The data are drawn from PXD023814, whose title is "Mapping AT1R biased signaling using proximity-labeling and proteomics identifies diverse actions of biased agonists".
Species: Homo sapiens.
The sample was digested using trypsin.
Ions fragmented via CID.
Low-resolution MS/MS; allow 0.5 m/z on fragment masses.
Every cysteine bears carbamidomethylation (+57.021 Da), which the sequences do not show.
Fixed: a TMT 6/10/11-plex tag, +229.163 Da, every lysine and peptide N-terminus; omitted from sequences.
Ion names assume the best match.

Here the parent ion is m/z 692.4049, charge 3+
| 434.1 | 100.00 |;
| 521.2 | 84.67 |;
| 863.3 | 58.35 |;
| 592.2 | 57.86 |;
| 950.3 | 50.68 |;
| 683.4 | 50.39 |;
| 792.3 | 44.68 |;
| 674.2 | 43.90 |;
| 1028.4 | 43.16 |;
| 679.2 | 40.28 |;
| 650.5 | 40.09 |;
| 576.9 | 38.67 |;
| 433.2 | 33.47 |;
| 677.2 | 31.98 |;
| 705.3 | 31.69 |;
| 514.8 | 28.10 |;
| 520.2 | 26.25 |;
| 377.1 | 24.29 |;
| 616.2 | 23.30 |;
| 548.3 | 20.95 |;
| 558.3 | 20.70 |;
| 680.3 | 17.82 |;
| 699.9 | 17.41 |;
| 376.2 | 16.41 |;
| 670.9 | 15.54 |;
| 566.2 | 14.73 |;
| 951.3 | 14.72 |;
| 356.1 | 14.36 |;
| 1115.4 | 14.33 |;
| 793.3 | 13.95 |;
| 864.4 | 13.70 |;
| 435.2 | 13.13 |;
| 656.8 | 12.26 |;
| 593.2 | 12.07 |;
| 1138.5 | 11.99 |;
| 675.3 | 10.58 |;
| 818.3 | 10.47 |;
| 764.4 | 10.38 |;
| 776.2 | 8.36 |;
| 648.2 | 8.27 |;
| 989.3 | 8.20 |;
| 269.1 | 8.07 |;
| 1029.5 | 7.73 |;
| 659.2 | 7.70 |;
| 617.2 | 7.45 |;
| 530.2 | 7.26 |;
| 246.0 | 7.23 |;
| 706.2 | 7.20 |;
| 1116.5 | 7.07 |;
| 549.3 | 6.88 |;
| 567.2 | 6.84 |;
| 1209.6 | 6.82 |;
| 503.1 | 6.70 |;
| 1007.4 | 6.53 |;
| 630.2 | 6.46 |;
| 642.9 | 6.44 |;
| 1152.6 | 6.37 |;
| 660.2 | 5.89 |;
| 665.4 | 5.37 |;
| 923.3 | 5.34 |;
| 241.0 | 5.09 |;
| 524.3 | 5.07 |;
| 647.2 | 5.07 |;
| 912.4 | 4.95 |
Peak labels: [(376.2, "y1 +K"), (433.2, "y2 +G"), (548.3, "y3 +D"), (677.2, "y4 +E"), (776.2, "y5 +V"), (503.1, "b2 +CL"), (616.2, "b3 +I"), (520.2, "b7++"), (1152.6, "b8 +L"), (576.9, "b8++"), (650.5, "b9++ +F"), (699.9, "b10++ +V"), (764.4, "b11++ +E"), (530.2, "y3-H2O"), (659.2, "y4-H2O"), (912.4, "a6"), (549.3, "y3 13C"), (617.2, "b3 13C")]
Shortlist:
* CLIPLNVLFVEDGK (90%)
Chemical formula: C90[13C]8H161N19[15N]2O25S | Calculated monoisotopic mass: 2074.1902 Da | Mass error: +1.3 ppm | Cleavages seen: 9 of 13 | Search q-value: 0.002 | Protein: AP-2 complex subunit beta (AP2B1, P63010) | Position in protein: 818-831 | Taxon: Homo sapiens | Measured neutral mass: 2074.193 Da | Termini: one end was not made by the enzyme | Residues whose order the peaks leave open: C1-L2, P4-V7